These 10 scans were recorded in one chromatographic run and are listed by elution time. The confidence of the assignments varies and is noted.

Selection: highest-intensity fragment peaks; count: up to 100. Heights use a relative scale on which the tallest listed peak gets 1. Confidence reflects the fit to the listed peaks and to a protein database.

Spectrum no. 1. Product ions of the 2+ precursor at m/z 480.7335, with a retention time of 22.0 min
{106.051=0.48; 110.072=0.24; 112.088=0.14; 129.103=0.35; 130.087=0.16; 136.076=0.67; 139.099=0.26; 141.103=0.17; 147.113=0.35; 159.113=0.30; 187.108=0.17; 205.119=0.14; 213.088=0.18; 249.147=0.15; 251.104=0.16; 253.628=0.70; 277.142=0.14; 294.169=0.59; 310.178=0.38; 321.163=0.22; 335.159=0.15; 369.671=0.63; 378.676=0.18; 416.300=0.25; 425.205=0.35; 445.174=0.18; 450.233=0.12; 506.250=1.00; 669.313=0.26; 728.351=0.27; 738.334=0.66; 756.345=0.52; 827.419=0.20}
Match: RHPDYSVS
Assignment confidence: confident, 98%
Mods: none
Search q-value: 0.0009
From protein: Albumin (ALB, P35747)
Organism: Equus caballus
Peptide ends: one end was not made by the enzyme
Peak identities: 506.250 (b4+), 253.628 (b4++), 136.076 (imm(Y)), 738.334 (b6-H2O+), 369.671 (b6-H2O++), 294.169 (b2+), 756.345 (b6+), 106.051 (y1+), 728.351 (a6+), 669.313 (b5+), 110.072 (imm(H)), 378.676 (b6++), 213.088 (int(PD)), 187.108 (y2-H2O+), 251.104 (int(YS)), 335.159 (b5++), 205.119 (y2+), 277.142 (b2-NH3+), 112.088 (imm(R-NH3))

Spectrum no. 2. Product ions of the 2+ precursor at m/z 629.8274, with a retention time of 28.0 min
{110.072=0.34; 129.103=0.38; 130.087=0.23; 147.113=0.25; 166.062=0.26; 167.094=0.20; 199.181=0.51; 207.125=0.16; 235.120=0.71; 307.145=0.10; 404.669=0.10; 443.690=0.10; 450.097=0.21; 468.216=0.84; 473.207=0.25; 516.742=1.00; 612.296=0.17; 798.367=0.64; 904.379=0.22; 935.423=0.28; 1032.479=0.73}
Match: LLPHADEVSQK, carrying a sodium ion in place of a proton (+21.982 Da) at an undetermined site
Assignment confidence: probable, 90%
From protein: Apolipoprotein A-IV (APOA4, F6RZ27)
Organism: Equus caballus
Peak identities: 516.742 (y9++), 468.216 (y8++), 1032.479 (y9+), 235.120 (int(PH)), 199.181 (a2+), 129.103 (y1-H2O+), 110.072 (imm(H)), 935.423 (y8+), 147.113 (y1+), 130.087 (y1-NH3+), 612.296 (y5+), 207.125 (int(PH-CO))

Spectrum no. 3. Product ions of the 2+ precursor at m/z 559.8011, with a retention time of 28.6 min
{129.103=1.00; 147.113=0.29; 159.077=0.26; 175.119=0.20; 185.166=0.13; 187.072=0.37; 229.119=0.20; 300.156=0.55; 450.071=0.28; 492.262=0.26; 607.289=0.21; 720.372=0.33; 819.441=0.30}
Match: DAIVLDC[Carbamidomethyl]K[Carbamidomethyl]K
Assignment confidence: likely, 70%
Alternative assignments: DAIVLD[Carbamidomethyl]C[Carbamidomethyl]KK (unlikely, 5%)
Positional isomers that this scan does not fully resolve.
Peak identities (first sequence): 129.103 (y1-H2O+), 300.156 (b3+), 187.072 (b2+), 720.372 (y5+), 819.441 (y6+), 147.113 (y1+), 159.077 (a2+), 492.262 (y3+), 607.289 (y4+), 229.119 (int(LD))

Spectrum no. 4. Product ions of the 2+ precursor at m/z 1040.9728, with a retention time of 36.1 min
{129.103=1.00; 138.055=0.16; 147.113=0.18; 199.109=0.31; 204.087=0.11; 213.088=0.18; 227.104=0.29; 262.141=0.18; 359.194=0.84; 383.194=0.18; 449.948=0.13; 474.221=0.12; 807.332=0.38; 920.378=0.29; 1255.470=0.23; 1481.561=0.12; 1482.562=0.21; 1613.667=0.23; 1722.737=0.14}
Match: LKPEPDAQC[Carbamidomethyl]AAFQEDPDK, carrying a sodium ion in place of a proton (+21.982 Da) at an undetermined site
Assignment confidence: possible, 40%
Peak identities: 129.103 (y1-H2O+), 359.194 (y3+), 807.332 (y14++), 199.109 (int(PE-CO)), 227.104 (int(PE)), 920.378 (y16++), 1613.667 (y14+), 262.141 (y2+), 213.088 (int(DP)), 147.113 (y1+), 1722.737 (b15+), 474.221 (y4+)

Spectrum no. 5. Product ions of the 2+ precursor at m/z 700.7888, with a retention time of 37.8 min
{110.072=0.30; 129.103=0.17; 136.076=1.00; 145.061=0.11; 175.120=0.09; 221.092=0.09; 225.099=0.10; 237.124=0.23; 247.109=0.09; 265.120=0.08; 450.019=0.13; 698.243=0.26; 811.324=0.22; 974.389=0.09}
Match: HSGGDEDIYTYGS
Assignment confidence: probable, 85%
Mods: none
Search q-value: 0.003
From protein: Complement component 4 binding protein alpha (C4BPA, A0A3Q2HVB6)
Organism: Equus caballus
Peptide ends: one end was not made by the enzyme
Peak identities: 136.076 (imm(Y)), 110.072 (imm(H)), 698.243 (b7+), 237.124 (int(YT-CO)), 811.324 (b8+), 145.061 (y2-H2O+), 225.099 (b2+), 247.109 (int(YT-H2O)), 974.389 (b9+), 221.092 (int(YG)), 265.120 (int(YT))

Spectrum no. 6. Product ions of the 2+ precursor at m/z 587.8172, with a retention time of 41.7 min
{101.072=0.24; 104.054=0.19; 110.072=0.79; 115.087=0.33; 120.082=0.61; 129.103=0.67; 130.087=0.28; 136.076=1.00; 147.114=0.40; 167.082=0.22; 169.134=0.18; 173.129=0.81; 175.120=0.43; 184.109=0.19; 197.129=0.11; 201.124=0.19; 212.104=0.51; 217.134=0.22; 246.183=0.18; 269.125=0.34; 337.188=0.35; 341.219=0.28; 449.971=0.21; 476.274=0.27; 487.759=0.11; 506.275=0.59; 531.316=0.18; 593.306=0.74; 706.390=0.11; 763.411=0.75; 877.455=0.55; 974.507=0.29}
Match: SLPNGLSPAYR
Assignment confidence: confident, 99%
Mods: none
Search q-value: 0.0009
From protein: Alpha-2-HS-glycoprotein (AHSG, A0A5F5Q0V8)
Organism: Equus caballus
Peptide ends: one end was not made by the enzyme
Peak identities: 136.076 (imm(Y)), 173.129 (a2+), 763.411 (y7+), 593.306 (y5+), 506.275 (y4+), 877.455 (y8+), 212.104 (int(PN)), 175.120 (y1+), 269.125 (int(PNG)), 974.507 (y9+), 184.109 (int(PN-CO)), 201.124 (b2+), 706.390 (y6+), 487.759 (y9++)

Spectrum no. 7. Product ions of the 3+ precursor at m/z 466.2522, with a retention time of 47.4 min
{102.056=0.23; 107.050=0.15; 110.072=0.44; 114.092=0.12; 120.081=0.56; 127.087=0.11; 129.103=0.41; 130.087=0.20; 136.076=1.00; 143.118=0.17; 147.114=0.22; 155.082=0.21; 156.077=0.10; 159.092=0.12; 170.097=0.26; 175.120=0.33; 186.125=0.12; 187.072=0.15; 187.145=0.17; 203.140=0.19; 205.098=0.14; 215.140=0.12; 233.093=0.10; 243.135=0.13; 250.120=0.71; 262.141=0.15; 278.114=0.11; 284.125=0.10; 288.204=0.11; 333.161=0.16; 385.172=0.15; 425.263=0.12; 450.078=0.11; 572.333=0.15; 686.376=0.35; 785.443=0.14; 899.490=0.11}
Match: PGETLNVNFHLR
Assignment confidence: confident, 99%
Mods: none
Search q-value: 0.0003
Peak identities: 120.081 (imm(F)), 110.072 (imm(H)), 686.376 (y5+), 175.120 (y1+), 102.056 (imm(E)), 155.082 (b2+), 572.333 (y4+), 385.172 (b4+), 785.443 (y6+), 425.263 (y3+), 127.087 (a2+), 288.204 (y2+), 899.490 (y7+), 284.125 (b3+)

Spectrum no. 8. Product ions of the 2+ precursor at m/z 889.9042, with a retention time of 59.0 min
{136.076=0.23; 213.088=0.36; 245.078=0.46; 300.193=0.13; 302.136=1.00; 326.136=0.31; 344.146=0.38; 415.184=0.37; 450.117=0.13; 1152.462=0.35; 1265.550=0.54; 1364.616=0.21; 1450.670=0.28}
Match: EDVAVIC[Carbamidomethyl]SGQEPGLPDA plus a sodium ion in place of a proton (+21.982 Da), site not determined
Assignment confidence: possible, 40%
Peak identities: 302.136 (y3+), 1265.550 (y12+), 245.078 (b2+), 344.146 (b3+), 415.184 (b4+), 213.088 (int(PD)), 1152.462 (y11+), 326.136 (b3-H2O+), 1364.616 (y13+)

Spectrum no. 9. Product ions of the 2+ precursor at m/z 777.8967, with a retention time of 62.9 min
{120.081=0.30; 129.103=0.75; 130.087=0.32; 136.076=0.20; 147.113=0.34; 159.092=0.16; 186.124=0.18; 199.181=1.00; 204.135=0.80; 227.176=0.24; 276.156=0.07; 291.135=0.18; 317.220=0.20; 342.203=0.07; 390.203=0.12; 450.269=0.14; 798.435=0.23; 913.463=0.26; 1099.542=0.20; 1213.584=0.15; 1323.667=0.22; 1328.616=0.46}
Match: LLDNWDSLGTTLGK with a sodium ion in place of a proton (+21.982 Da); the site is not settled
Assignment confidence: probable, 90%
From protein: Apolipoprotein A-I (APOA1, A0A9L0RR06)
Organism: Equus caballus
Peak identities: 199.181 (a2+), 204.135 (y2+), 129.103 (y1-H2O+), 1328.616 (y12+), 147.113 (y1+), 130.087 (y1-NH3+), 913.463 (y9+), 227.176 (b2+), 317.220 (y3+), 1099.542 (y10+), 186.124 (y2-H2O+), 159.092 (imm(W)), 1213.584 (y11+), 342.203 (b3+)

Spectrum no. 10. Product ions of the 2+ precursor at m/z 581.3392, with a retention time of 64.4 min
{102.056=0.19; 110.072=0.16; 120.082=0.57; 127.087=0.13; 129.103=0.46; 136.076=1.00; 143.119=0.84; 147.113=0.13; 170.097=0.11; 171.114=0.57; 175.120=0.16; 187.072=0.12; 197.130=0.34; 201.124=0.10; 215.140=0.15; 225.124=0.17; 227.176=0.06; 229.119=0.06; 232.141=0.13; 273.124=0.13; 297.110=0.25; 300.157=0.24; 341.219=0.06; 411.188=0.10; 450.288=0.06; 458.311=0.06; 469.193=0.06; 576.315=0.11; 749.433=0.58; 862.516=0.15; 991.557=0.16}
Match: VAELFE[Carbamidomethyl]KLR
Assignment confidence: possible, 60%
Alternative assignments: VAELFEK[Carbamidomethyl]LR (unlikely, 10%)
Positional isomers that this scan does not fully resolve.
Peak identities (first sequence): 143.119 (a2+), 749.433 (y5+), 171.114 (b2+), 120.082 (imm(F)), 300.157 (b3+), 102.056 (imm(E)), 175.120 (y1+), 991.557 (y7+), 862.516 (y6+)

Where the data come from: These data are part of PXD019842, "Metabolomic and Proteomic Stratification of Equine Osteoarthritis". The origin of the sample is Equus caballus. The sample: material: synovial fluid; extract: ProteoMiner depleted. Enzyme: trypsin. The data come from Q Exactive.